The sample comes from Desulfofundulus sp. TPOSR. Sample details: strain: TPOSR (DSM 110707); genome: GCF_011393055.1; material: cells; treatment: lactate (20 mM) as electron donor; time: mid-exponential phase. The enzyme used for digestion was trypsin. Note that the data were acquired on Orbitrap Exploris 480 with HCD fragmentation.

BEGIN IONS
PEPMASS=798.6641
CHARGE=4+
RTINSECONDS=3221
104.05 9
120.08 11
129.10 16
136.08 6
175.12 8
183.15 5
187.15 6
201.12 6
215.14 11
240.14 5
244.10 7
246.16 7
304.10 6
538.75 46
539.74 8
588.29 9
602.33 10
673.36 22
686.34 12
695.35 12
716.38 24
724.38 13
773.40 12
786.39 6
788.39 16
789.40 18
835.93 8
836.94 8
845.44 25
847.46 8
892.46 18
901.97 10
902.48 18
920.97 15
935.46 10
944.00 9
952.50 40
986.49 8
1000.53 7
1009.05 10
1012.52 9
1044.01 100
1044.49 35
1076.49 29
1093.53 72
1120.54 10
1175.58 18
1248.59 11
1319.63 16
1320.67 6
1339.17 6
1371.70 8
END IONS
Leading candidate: M(ox)ADRILGMGDVLTLIEKAQANFDAEQVAR - confident
PTMs: oxidation on M1; Molecular formula: C136H227N39O45S2; Theoretical neutral mass: 3190.6115 Da; Error: +5.0 ppm; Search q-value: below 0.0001
Fragment matches: 104.05: immonium M, 120.08: immonium F, 175.12: y1+, 187.15: int(LT-CO), 215.14: int(LT), 246.16: y2+, 304.10: int(MGD), 538.75: b10++, 588.29: b11++, 602.33: y5+, 673.36: y6+, 686.34: b13-H2O++, 695.35: b13++, 716.38: b6+, 724.38: y13++, 773.40: b7+, 788.39: y7+, 845.44: y15++, 901.97: y16++, 902.48: y16++ 13C, 935.46: y8+, 944.00: y17-NH3++, 952.50: y17++, 1000.53: y18-NH3++, 1009.05: y18++, 1076.49: b10+, 1120.54: y10+, 1175.58: b11+, 1248.59: y11+, 1319.63: y12+, 1371.70: b13-H2O+